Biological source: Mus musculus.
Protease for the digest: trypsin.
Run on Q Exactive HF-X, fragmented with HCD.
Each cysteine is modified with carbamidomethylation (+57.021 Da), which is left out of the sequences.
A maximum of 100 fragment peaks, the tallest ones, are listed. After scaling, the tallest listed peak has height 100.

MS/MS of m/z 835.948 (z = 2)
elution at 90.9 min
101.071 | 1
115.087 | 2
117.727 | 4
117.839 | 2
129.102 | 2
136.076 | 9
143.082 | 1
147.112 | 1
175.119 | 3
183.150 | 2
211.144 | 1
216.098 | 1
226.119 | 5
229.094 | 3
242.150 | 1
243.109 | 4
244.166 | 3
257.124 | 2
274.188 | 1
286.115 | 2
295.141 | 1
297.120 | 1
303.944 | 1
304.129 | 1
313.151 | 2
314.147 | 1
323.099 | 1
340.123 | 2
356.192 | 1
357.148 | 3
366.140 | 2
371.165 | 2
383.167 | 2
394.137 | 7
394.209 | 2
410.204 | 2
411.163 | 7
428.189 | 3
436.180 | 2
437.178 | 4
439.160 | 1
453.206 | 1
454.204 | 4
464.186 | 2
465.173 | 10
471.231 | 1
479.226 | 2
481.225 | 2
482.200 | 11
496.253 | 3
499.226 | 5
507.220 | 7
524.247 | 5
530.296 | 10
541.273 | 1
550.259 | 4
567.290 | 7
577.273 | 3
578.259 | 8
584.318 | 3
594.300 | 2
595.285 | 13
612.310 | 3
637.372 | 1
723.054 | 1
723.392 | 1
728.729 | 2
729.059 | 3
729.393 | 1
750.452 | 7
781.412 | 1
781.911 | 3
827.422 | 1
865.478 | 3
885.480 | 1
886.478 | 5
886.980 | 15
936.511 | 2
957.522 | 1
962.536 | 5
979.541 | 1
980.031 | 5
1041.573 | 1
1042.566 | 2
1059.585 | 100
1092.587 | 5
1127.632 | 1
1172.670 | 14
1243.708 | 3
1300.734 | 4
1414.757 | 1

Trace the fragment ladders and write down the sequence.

With m/z 835.948 and charge 2+, the precursor has a neutral mass of 1669.881 Da.

y ladder (C-terminus first), start = water + proton (19.018):
y1 175.119: +156.101 = R
y2 274.188: +99.069 = V
y ion 637.372: +363.184 = a gap of unknown composition
y ion 750.452: +113.080 = L/I
y ion 865.478: +115.026 = D
y ion 962.536: +97.058 = P
y ion 1059.585: +97.049 = P
y ion 1172.670: +113.085 = L/I
y ion 1243.708: +71.038 = A
y ion 1300.734: +57.026 = G
Step from the final y ion to the whole peptide (MH+): 370.15 = a gap of unknown composition

b series, N-terminal residue first, counted from a proton (1.007):
b2 143.082: +142.075 = a mass that would fit A + A
b3 257.124: +114.042 = N
b4 371.165: +114.041 = N
b5 428.189: +57.024 = G
b6 499.226: +71.037 = A
b7 612.310: +113.084 = L/I

Reading, N- to C-terminus: [142.075 Da]NNGALPPDL[363.184 Da]VR (unresolved stretches are given as masses). L stands for leucine or isoleucine, which have the same mass.

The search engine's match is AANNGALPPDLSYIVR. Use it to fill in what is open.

142.075: AA, 142.074 by calculation
363.184: SYI, 363.179 by calculation
Peptide mass: 1669.879 Da (calculated).

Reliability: almost certain, 99%
Peak labels: 115.09 [a2], 136.08 [imm Y], 143.08 [b2], 175.12 [y1], 183.15 [internal-LP-CO], 211.14 [internal-LP], 229.09 [internal-NN], 242.15 [internal-GAL], 243.11 [internal-NGA], 257.12 [b3], 274.19 [y2], 286.12 [internal-NNG], 356.19 [internal-NGAL], 371.17 [b4], 411.16 [b5-NH3], 428.19 [b5], 471.23 [a6], 482.20 [b6-NH3], 499.23 [b6], 530.30 [y9^2+], 584.32 [a7], 594.30 [b7-H2O], 595.29 [b7-NH3], 612.31 [b7], 637.37 [y5], 750.45 [y6], 865.48 [y7], 962.54 [y8], 1041.57 [y9-H2O], 1042.57 [y9-NH3], 1059.59 [y9], 1172.67 [y10], 1243.71 [y11], 1300.73 [y12]